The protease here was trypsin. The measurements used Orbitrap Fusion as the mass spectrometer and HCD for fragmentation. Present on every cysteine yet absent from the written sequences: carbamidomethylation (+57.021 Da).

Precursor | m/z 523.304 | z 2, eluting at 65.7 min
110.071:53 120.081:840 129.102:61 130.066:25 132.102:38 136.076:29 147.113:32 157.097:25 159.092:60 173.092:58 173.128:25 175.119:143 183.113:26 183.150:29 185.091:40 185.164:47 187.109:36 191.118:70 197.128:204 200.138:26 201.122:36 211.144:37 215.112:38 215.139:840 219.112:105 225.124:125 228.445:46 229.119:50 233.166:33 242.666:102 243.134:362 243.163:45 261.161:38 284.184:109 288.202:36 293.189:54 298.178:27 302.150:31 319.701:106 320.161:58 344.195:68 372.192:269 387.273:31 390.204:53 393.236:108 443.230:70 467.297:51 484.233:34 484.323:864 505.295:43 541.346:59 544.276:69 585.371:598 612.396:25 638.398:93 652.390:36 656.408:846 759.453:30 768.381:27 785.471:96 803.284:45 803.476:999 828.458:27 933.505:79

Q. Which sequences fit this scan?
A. ELFATPVLR
Match confidence: confident
Alternative assignments: -

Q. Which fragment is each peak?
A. 175.12 y1; 288.20 y2; 387.27 y3; 484.32 y4; 242.67 y4^2+; 585.37 y5; 293.19 y5^2+; 656.41 y6; 803.48 y7; 243.13 b2; 390.20 b3; 467.30 y4-17; 284.18 y5-18^2+; 638.40 y6-18; 319.70 y6-18^2+; 785.47 y7-18; 393.24 y7-18^2+; 225.12 b2-18; 372.19 b3-18; 443.23 b4-18; 544.28 b5-18; 215.14 a2; 173.09 int. AT; 191.12 int. FA-28; 197.13 int. PV; 219.11 int. FA; 233.17 int. LF-28; 261.16 int. LF; 298.18 int. TPV; 302.15 int. FAT-18; 320.16 int. FAT; 120.08 immonium F

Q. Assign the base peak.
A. Ion y7 is the peak at m/z 803.476: the last 7 residues (FATPVLR), charge 1+.

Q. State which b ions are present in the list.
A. b2 and b3.

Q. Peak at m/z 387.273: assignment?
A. m/z 387.273 is labelled y3, which refers to the last 3 residues (VLR), charge 1+.

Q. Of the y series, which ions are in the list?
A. y1, y2, y3, y4, y5, y6 and y7.